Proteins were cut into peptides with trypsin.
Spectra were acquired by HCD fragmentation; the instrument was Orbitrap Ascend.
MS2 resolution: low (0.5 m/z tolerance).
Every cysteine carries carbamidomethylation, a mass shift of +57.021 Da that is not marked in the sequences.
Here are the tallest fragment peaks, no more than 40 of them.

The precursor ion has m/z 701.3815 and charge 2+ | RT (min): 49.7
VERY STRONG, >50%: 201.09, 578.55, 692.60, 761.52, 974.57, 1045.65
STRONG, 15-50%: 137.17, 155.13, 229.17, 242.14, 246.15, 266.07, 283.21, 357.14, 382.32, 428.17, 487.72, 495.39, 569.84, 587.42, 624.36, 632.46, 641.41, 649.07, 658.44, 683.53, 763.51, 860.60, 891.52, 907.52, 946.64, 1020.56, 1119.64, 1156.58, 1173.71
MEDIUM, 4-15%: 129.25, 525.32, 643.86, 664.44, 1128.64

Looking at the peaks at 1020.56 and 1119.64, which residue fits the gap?
Gap 99.08: valine (V), residue mass 99.07.

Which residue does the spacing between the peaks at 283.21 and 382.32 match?
Gap 99.11: valine (V), residue mass 99.07.

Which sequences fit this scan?
  DLQANVEHLVQK(+8.01): 0.99

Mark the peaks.
y1: 155.13
y2: 283.21
y3: 382.32
y4: 495.39
y5: 632.46
y6: 761.52
y7: 860.60
y8: 974.57
y9: 1045.65
y10: 1173.71
y10^2: 587.42
y11^2: 643.86
b2: 229.17
b3: 357.14
b4: 428.17
b6: 641.41
b8: 907.52
b9: 1020.56
b10: 1119.64
y1-18: 137.17
y10-17: 1156.58
y10-18^2: 578.55
b5-17: 525.32
b6-17: 624.36
a2: 201.09
prec-18^2: 692.60

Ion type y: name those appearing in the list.
y1, y2, y3, y4, y5, y6, y7, y8, y9, y10 and y11.

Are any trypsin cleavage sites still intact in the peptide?
Missed cleavages: none.

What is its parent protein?
ATP-dependent 6-phosphofructokinase, muscle type (PFKM, P08237), residues 604 to 615.

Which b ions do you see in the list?
b2, b3, b4, b6, b8, b9 and b10.